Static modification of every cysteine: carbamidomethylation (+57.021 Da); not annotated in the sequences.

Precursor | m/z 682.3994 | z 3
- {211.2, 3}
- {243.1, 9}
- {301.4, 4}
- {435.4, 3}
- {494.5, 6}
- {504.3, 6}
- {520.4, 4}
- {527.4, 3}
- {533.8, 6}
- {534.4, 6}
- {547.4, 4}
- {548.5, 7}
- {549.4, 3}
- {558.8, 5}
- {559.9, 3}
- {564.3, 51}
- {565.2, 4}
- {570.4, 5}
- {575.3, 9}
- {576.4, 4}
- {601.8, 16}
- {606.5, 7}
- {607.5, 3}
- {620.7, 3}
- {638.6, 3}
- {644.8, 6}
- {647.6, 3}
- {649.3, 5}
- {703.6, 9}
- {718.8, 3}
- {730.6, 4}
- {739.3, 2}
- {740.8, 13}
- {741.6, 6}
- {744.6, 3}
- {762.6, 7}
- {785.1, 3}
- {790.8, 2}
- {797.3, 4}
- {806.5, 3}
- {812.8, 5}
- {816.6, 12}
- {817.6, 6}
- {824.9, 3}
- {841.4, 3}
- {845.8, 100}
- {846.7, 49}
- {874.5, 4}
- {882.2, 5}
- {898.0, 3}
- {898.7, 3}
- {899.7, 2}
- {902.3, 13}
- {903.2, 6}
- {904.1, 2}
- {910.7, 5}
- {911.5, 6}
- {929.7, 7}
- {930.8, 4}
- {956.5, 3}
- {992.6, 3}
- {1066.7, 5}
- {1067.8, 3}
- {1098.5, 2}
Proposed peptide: ELLPLIYHHLLQAGYVR(+10.01)
Confidence: 0.99
PTMs: a heavy SILAC label on R17; Elemental formula: C91[13C]6H151N21[15N]4O23; Monoisotopic mass: 2044.1497 Da; Precursor mass error: +13.0 ppm; Taxon: Mus musculus; Order not fixed by the main ion series: E1-L2, I6-H8, G14-R17
Interpreted peaks: 243.1 b2, 435.4 b4-H2O, 504.3 y4, 548.5 b5-H2O, 549.4 b5-H2O iso1, 564.3 y14+++, 575.3 y5, 576.4 y5 iso1, 703.6 y6, 740.8 y12++, 797.3 y13++, 816.6 y7, 817.6 y7 iso1, 845.8 y14++, 902.3 y15++, 929.7 y8, 930.8 y8 iso1, 1066.7 y9, 1067.8 y9 iso1

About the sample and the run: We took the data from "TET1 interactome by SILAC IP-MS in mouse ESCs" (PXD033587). The sample under study is from Mus musculus. The study asks whether TET1 has catalytic activity-independent functions at bivalent genes in mouse embryonic stem cells by mapping its protein interactome. FLAG-tagged TET1 immunoprecipitates were compared with empty-vector immunoprecipitates by SILAC, in two label-swapped biological replicates. Experimental condition: material: embryonic stem cells; silac mix: empty vector IP (light) vs Tet1 FLAG IP (heavy). The sample was digested using trypsin. Data were collected with CID fragmentation on LTQ Orbitrap Velos. MS2 resolution: low (0.5 m/z tolerance).